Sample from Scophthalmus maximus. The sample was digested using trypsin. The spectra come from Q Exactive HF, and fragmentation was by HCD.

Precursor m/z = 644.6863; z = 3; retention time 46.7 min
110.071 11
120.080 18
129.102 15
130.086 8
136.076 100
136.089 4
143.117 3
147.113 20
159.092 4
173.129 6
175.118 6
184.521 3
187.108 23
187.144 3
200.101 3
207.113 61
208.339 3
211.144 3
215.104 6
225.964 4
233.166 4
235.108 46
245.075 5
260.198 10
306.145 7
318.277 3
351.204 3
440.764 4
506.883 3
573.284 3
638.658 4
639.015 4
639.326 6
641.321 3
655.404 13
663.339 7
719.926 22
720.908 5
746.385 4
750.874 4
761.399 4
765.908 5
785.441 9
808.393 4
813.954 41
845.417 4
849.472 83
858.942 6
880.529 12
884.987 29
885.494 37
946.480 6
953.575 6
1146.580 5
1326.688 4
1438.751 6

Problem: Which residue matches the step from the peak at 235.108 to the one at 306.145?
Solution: Observed 71.037, residue mass 71.037, matched to alanine (A).

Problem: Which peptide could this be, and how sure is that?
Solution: YAAGMESLRPQVQQLLK
Confidence in the match: confident

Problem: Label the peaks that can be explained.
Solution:
ion	m/z
y1-H2O	129.10
y1-NH3	130.09
imm. Y	136.08
y1	147.11
y3++	187.14
int AAG	200.10
a2	207.11
b2	235.11
y2	260.20
b3	306.15
p-NH3+++	639.02
y11++	655.40
y12++	719.93
y13++	785.44
y14++	813.95
y15++	849.47
y16++	884.99
y16++ M+1	885.49
y8	953.58

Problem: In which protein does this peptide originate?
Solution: WASH complex subunit 5 (washc5, A0A8D2ZZ58), residues 330 to 346 (other genes whose proteins hold it: 1).

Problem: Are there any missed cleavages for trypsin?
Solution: No missed sites.

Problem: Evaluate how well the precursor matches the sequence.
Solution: With a calculated m/z of 644.6839, the error comes to +3.7 ppm.